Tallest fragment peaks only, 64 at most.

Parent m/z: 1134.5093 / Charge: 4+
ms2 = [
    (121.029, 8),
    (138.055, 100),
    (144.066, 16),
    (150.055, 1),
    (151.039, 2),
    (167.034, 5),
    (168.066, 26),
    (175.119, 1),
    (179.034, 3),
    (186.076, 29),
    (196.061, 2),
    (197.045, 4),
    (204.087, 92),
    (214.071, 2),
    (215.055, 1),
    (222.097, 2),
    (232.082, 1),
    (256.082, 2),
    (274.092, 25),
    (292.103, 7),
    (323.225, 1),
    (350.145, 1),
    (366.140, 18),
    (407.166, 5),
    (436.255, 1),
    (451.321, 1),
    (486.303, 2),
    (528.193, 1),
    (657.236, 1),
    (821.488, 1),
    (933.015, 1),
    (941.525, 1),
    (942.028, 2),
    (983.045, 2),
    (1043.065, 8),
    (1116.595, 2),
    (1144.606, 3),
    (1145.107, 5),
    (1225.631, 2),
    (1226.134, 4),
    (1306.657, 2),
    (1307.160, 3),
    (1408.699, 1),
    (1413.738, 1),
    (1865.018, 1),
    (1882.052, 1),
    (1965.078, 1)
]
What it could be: {"(+304.21)-MIEN(+2651.96)GSLSFLPTLR isolated at M+1": "90%"}
PTMs: a TMTpro tag on the N-terminus and an N-glycan of composition HexNAc7Hex4NeuAc2 on N4; Intensity explained: 87%; Bond coverage: 3 of 13; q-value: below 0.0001; From protein: Biglycan (BGN, P21810); Organism: Homo sapiens; Observed mass: 4534.008 Da (M+1 peak)
Fragment annotation:
* 138.055 = HexNAc fragment oxonium
* 204.087 = HexNAc oxonium
* 186.076 = HexNAc-H2O oxonium
* 168.066 = HexNAc-2H2O oxonium
* 274.092 = NeuAc-H2O oxonium
* 366.140 = HexHexNAc oxonium
* 144.066 = HexNAc fragment oxonium
* 1043.065 = Y1++
* 292.103 = NeuAc oxonium
* 1145.107 = Y2++ iso1
* 1226.134 = Y3++ iso1
* 1307.160 = Y4++ iso1
* 1144.606 = Y2++
* 1225.631 = Y3++
* 486.303 = y4
* 1306.657 = Y4++
* 942.028 = Y0++ iso1
* 528.193 = Hex2HexNAc oxonium
* 1882.052 = Y0
* 941.525 = Y0++
* 657.236 = HexHexNAcNeuAc oxonium
* 175.119 = y1
* 436.255 = b1

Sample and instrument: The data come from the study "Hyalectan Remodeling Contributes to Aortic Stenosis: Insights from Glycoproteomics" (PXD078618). The sample originates from Homo sapiens. Experimental condition: material: aortic valve leaflet; extract: guanidine HCl extract, glycopeptide enriched (HILIC-Z); multiplexed groups: control valve, noncalcified and calcified regions of diseased valve, pooled reference. Digested with trypsin. Instrument: Orbitrap Ascend, HCD.